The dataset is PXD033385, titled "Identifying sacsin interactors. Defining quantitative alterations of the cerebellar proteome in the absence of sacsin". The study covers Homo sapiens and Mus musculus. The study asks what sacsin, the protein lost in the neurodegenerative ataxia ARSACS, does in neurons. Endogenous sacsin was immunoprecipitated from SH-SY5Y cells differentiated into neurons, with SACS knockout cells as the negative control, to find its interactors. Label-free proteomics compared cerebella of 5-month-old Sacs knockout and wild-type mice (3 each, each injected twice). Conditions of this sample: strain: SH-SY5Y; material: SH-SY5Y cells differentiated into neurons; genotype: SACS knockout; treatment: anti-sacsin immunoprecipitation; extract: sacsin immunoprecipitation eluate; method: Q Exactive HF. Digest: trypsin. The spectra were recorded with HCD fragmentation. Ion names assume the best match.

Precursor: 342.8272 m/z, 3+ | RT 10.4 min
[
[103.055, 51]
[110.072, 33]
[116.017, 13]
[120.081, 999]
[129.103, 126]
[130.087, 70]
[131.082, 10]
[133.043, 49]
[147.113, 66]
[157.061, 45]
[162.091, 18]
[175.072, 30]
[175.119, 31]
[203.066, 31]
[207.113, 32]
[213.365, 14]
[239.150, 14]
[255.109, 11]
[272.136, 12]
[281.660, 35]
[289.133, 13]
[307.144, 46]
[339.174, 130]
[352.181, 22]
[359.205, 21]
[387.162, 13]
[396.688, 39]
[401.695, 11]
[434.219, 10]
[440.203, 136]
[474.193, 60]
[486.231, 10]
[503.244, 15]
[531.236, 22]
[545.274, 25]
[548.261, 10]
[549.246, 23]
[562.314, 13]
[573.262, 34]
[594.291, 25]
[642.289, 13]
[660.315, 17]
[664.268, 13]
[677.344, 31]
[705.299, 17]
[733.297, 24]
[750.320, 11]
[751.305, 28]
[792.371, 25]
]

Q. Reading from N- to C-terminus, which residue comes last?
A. K, that is, lysine.

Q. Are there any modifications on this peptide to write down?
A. Yes. Mods: carbamidomethylation on C7.

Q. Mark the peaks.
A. 147.113: y1 +K, 307.144: y2 +C[Carbamidomethyl], 562.314: y4 +RV, 281.660: y4++, 677.344: y5 +D, 339.174: y5++, 792.371: y6 +D, 396.688: y6++, 440.203: y7++ +S, 129.103: y1-H2O, 130.087: y1-NH3, 289.133: y2-H2O, 660.315: y5-NH3, 207.113: a2, 175.072: SD-CO internal, 203.066: SD internal, 272.136: DR internal, 387.162: DDR internal, 474.193: SDDR internal, 486.231: DDRV internal, 531.236: DRVC[Carbamidomethyl] internal, 120.081: imm(F), 133.043: imm(C(cam))

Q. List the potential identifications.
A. FSDDRVC[Carbamidomethyl]K - very strong

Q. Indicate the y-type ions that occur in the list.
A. y1, y2, y4, y5, y6 and y7.

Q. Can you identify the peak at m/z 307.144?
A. m/z 307.144 represents y2, namely the last 2 residues (CK), charge 1+.

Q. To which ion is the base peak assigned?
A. Ion: imm(F). m/z: 120.081. Corresponds to the immonium ion of phenylalanine.

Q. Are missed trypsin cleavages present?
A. The missed-cleavage count is 1, with no cut after R5.